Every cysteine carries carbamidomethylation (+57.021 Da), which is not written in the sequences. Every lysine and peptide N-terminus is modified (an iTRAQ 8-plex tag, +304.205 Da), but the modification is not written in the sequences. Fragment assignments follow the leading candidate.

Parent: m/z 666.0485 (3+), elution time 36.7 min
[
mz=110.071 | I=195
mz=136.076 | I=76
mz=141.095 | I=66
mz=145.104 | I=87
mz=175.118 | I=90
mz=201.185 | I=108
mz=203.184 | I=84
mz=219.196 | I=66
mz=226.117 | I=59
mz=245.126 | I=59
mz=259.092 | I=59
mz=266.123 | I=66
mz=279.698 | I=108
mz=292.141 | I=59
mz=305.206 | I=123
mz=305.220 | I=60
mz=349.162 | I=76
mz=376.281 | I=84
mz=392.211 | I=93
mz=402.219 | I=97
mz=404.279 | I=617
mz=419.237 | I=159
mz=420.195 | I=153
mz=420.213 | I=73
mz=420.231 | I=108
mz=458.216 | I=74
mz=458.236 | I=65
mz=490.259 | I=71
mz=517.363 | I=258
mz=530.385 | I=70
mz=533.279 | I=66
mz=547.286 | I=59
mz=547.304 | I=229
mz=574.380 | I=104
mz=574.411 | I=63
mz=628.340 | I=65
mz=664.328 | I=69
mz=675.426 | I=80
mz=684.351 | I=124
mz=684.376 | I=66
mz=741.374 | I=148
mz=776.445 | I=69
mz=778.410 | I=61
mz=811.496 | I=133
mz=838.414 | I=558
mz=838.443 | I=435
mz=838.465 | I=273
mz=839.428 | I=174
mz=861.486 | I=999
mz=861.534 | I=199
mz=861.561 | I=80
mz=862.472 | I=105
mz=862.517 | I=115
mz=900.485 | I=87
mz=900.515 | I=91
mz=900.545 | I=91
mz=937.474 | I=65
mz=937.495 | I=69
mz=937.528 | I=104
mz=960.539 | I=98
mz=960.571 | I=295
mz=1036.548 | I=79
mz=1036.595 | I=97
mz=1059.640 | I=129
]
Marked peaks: 861.486 b6, 404.279 b1, 838.443 y8, 960.571 b7, 517.363 b2, 547.304 y5, 110.071 immonium H, 419.237 y3, 420.195 int(PGHGA), 741.374 y7, 1059.640 b8, 684.351 y6, 574.380 b3, 402.219 y3-NH3, 175.118 y1, 376.281 a1, 675.426 b4, 1036.548 y10, 349.162 int(PGHG), 937.495 y9, 266.123 int(HGA), 226.117 int(GAP), 245.126 int(PF), 292.141 int(PGH)
Likeliest peptide: VLGTADVVVPGHGAPFR [almost certain, 99%]
Calculated monoisotopic mass: 1995.1208 Da | Intensity explained: 53% | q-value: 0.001 | Protein: Metallo-beta-lactamase domain-containing protein 1 (MBLAC1, A0ABI7W6U2) | Position in protein: 224-240 | Species: Felis catus | Neutral mass: 1995.124 Da

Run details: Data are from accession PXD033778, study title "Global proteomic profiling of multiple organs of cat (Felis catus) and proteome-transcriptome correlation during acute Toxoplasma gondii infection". Biological source: Felis catus. Sample details: time: 7 days post-infection. Proteins were cut into peptides with trypsin. Spectrometer: TripleTOF 5600.